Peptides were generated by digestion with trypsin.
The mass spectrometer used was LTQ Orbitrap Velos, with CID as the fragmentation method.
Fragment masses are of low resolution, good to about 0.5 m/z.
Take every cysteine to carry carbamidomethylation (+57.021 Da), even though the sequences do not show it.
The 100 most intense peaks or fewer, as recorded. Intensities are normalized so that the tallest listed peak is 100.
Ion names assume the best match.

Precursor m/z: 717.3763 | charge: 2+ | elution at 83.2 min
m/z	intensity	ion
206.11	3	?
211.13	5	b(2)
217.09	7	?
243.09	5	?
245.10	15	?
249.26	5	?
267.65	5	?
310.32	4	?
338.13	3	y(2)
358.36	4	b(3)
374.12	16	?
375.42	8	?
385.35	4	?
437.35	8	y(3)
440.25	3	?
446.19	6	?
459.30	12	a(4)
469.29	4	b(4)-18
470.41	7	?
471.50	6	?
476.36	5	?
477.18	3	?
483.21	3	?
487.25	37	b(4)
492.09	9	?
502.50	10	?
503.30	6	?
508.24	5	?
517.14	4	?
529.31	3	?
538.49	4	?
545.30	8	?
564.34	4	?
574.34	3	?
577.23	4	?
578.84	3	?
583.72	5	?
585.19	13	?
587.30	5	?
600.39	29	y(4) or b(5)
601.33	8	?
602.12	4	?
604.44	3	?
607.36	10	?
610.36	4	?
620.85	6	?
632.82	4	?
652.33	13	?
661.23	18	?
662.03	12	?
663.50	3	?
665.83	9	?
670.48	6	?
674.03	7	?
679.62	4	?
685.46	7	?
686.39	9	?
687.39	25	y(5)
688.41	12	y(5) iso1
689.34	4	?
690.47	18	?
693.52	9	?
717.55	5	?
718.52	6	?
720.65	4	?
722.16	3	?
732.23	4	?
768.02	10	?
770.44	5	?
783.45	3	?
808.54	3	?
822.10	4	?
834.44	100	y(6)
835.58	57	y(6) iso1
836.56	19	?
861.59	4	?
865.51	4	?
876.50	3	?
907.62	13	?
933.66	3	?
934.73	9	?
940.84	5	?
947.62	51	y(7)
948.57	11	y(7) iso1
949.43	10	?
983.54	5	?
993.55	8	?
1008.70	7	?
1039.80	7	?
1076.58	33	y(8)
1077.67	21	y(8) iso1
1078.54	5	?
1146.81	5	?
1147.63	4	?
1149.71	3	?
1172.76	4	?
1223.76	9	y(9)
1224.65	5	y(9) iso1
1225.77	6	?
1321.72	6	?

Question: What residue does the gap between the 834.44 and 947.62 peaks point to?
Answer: The gap comes to 113.18. The residue that fits is leucine or isoleucine (L/I), residue mass 113.08.

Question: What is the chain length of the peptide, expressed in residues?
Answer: 11 residues in total.

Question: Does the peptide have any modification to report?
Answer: No modification to report.

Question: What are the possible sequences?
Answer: IPFEIFSYVYR
Probability correct: 99%

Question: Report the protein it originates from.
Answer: Ropporin-1-like protein (ROPN1L, A0A8D1L321), residues 163 to 173.

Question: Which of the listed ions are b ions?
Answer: b2, b3 and b4.

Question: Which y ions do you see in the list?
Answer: y2, y3, y5, y6, y7, y8 and y9.

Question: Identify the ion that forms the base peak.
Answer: The ion y(6) gives the peak at m/z 834.44; it corresponds to the last 6 residues (FSYVYR), charge 1+.